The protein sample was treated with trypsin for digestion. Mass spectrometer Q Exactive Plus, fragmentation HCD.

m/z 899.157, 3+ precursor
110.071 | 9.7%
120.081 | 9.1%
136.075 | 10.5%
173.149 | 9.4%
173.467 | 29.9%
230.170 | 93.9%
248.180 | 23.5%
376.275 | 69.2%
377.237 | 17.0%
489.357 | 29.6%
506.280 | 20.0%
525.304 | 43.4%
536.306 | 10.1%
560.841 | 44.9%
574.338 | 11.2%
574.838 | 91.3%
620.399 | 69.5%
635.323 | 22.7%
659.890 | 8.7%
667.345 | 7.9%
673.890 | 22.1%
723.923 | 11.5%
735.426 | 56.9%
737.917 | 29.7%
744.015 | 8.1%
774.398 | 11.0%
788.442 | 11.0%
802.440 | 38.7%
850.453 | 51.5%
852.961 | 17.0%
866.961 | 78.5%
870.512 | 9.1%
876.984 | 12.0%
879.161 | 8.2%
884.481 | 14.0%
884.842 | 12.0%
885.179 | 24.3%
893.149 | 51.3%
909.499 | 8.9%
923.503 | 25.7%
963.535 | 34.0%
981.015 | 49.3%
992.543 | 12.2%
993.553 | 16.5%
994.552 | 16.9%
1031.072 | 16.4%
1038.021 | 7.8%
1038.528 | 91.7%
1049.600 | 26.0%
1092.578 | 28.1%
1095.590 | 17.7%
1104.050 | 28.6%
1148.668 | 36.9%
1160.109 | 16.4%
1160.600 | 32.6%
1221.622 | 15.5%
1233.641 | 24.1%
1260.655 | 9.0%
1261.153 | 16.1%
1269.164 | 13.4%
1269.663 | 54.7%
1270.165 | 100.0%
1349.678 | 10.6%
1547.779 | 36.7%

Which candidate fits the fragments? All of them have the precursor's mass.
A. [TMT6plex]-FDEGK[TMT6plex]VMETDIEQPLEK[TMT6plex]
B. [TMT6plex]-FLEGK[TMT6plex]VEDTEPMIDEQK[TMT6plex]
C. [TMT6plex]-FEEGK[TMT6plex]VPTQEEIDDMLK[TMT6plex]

[TMT6plex]-FEEGK[TMT6plex]VPTQEEIDDMLK[TMT6plex], labeled C. b and y ions that find a matching peak: 4 for A, 5 for B and 30 for C.

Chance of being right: 0.90
Identified fragments:
- 120.08: imm. F
- 230.17: whole tag
- 376.28: y1
- 377.24: b1
- 489.36: y2
- 506.28: b2
- 525.30: b5++
- 574.84: b6++
- 620.40: y3
- 635.32: b3
- 673.89: b8++
- 735.43: y4
- 737.92: b9++
- 774.40: y11++
- 802.44: b10++
- 850.45: y5
- 866.96: b11++
- 893.15: precursor-H2O+++
- 923.50: b12++
- 963.54: y6
- 981.02: b13++
- 993.55: y13-H2O++
- 1031.07: y14++
- 1038.53: b14++
- 1049.60: b5
- 1092.58: y7
- 1095.59: y15++
- 1104.05: b15++
- 1148.67: b6
- 1160.11: y16++
- 1160.60: b16++
- 1221.62: y8
- 1349.68: y9
- 1547.78: y11